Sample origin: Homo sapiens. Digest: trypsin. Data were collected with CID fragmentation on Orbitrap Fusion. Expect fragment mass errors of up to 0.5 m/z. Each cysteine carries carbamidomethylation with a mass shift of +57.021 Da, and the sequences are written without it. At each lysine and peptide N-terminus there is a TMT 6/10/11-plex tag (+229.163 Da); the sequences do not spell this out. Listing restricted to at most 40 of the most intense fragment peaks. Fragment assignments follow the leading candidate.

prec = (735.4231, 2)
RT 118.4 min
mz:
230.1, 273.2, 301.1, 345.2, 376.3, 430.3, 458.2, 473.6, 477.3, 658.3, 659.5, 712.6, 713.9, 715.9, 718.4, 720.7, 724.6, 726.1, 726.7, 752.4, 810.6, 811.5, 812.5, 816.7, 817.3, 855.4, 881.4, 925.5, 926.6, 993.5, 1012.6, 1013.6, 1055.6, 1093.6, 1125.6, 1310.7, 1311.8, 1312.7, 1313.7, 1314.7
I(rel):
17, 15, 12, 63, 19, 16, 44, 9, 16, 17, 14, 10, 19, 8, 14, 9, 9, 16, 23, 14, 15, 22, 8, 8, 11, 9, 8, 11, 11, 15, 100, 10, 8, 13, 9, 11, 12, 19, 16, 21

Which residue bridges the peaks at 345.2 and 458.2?
Observed 113.0, residue mass 113.1, matched to leucine or isoleucine (L/I).

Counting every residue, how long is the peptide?
It contains 8 residues.

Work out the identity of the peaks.
345.2 b1
376.3 y1
430.3 a2
458.2 b2
477.3 y2
718.4 b4
726.7 precursor-H2O++
752.4 y4
993.5 b6
1012.6 y6
1013.6 y6 13C
1125.6 y7

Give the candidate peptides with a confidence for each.
DIPYFQTK
Conf.: 99%
Competing matches: -

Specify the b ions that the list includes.
b1, b2, b4 and b6.

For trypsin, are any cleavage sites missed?
Missed sites: 0.

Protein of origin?
Rapamycin-insensitive companion of mTOR (RICTOR, Q6R327), residues 1441 to 1448.